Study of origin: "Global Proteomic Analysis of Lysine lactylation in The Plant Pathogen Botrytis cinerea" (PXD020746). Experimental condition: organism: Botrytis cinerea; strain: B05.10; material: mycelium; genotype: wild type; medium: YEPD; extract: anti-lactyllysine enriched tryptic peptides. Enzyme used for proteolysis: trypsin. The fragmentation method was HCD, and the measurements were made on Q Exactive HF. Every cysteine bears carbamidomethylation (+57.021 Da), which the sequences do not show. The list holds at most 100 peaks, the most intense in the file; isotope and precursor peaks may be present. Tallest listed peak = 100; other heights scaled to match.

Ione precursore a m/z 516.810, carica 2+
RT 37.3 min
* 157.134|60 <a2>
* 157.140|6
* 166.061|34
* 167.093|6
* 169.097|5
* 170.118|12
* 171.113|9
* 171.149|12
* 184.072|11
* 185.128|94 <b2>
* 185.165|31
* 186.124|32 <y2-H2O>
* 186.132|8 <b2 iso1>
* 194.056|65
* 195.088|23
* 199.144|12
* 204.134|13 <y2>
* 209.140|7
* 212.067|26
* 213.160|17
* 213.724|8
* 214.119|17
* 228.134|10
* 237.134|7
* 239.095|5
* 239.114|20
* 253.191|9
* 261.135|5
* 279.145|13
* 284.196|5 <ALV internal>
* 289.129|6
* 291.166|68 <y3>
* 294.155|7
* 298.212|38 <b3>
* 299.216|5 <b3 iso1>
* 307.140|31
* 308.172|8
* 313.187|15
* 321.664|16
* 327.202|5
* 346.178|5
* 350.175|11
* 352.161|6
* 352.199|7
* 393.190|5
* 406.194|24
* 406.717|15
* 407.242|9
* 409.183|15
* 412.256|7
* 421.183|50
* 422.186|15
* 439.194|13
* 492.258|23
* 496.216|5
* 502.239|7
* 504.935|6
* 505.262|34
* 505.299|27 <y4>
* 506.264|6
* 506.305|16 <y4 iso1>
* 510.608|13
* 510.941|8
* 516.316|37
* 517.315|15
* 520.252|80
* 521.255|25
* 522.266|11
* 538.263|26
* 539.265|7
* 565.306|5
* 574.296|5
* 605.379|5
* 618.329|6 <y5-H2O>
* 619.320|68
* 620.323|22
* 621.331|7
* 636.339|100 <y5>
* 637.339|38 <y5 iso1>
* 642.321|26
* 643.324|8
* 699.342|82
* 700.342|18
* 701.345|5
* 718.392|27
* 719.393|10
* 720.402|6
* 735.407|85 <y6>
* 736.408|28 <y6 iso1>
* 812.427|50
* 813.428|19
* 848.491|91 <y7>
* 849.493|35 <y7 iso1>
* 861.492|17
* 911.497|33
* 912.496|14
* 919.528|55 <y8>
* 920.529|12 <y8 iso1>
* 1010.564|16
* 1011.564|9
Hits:
- LALVMK(+86.04)SGK | 90%
Modified residues: hydroxyisobutyrylation on K6
Elemental formula: C46H85N11O13S
Calculated monoisotopic mass: 1031.6049 Da
Bonds covered: 7 of 8
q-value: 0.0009
Observed mass: 1031.605 Da